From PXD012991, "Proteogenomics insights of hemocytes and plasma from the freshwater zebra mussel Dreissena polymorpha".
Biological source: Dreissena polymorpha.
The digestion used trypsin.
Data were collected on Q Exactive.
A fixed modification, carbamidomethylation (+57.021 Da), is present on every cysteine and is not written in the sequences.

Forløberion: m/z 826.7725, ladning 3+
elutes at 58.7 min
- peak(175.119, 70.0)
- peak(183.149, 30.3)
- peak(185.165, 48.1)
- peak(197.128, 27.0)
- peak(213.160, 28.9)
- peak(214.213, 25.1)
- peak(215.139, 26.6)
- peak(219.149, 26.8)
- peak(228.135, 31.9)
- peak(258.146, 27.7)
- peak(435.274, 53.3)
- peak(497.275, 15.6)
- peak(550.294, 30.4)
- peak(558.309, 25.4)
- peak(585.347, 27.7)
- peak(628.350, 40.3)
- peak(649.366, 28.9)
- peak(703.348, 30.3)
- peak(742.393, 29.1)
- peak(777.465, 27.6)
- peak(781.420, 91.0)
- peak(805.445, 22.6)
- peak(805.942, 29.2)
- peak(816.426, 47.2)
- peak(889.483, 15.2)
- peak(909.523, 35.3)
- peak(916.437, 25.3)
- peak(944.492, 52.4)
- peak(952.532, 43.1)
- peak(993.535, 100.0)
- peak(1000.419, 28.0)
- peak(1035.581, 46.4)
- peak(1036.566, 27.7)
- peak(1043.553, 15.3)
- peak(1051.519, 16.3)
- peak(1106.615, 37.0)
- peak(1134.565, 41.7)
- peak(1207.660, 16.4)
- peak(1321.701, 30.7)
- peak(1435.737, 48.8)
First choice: KANIM[Oxidation]EIQVNGGTISEKVDFIR 99%
Bonds covered: 13 of 21
From protein: Ribosomal protein L3 (DPMN_024036, A0A9D4LP06)
Measured neutral mass: 2477.296 Da
Order not shown by the fragments: K1-E6, S15-E16, F20-I21
Labelled peaks:
- peak(175.119, 70.0) "y1"
- peak(183.149, 30.3) "?"
- peak(185.165, 48.1) "?"
- peak(197.128, 27.0) "internal TI-18"
- peak(213.160, 28.9) "?"
- peak(214.213, 25.1) "?"
- peak(215.139, 26.6) "internal TI"
- peak(219.149, 26.8) "?"
- peak(228.135, 31.9) "internal NI"
- peak(258.146, 27.7) "internal EK"
- peak(435.274, 53.3) "y3"
- peak(497.275, 15.6) "y8^2"
- peak(550.294, 30.4) "y4"
- peak(558.309, 25.4) "?"
- peak(585.347, 27.7) "?"
- peak(628.350, 40.3) "?"
- peak(649.366, 28.9) "y5"
- peak(703.348, 30.3) "b6"
- peak(742.393, 29.1) "?"
- peak(777.465, 27.6) "y6"
- peak(781.420, 91.0) "?"
- peak(805.445, 22.6) "?"
- peak(805.942, 29.2) "?"
- peak(816.426, 47.2) "b7"
- peak(889.483, 15.2) "y7-17"
- peak(909.523, 35.3) "?"
- peak(916.437, 25.3) "?"
- peak(944.492, 52.4) "b8"
- peak(952.532, 43.1) "?"
- peak(993.535, 100.0) "y8"
- peak(1000.419, 28.0) "?"
- peak(1035.581, 46.4) "?"
- peak(1036.566, 27.7) "?"
- peak(1043.553, 15.3) "b9"
- peak(1051.519, 16.3) "?"
- peak(1106.615, 37.0) "y9"
- peak(1134.565, 41.7) "?"
- peak(1207.660, 16.4) "y10"
- peak(1321.701, 30.7) "y12"
- peak(1435.737, 48.8) "y13"